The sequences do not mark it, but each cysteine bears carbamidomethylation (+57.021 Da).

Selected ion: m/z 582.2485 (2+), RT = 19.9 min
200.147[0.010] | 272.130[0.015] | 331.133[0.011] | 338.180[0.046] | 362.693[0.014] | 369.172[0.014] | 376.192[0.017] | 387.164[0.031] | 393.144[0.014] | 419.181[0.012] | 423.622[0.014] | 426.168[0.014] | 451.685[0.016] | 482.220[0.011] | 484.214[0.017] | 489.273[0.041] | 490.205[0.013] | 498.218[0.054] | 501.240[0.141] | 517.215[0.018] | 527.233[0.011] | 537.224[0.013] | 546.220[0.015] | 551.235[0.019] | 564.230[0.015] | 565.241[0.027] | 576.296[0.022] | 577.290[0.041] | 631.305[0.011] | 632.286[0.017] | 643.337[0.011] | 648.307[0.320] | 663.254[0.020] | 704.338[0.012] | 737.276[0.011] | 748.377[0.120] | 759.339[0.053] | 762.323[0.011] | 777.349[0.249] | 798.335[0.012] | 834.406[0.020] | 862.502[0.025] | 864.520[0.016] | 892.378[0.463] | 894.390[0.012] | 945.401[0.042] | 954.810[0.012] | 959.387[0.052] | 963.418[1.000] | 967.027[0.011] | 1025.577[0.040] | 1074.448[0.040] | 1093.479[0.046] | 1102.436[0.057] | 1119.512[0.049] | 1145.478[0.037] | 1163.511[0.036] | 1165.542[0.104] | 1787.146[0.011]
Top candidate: AEADEFYYR
ID confidence: very strong, 99%
Modifications: none
Formula: C53H70N12O18
Intensity explained: 66%
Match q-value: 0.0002
From protein: Mannosyl-oligosaccharide glucosidase (PDIGIT_LOCUS1447, A0A9W4XE08)
Position in protein: 364-372
Measured neutral mass: 1162.482 Da
Order not shown by the fragments: A1-E2, Y8-R9
Labelled peaks: 338.180 y2; 484.214 y3-NH3; 501.240 y3; 648.307 y4; 663.254 b6; 759.339 y5-H2O; 777.349 y5; 892.378 y6; 945.401 y7-H2O; 963.418 y7; 1074.448 y8-H2O

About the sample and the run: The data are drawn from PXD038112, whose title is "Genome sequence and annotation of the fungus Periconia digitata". The biological source of the sample is Periconia digitata. The sample: strain: Y3 (CNCM I-4278); material: mycelium. Cleaved with trypsin. Data were collected on timsTOF Pro.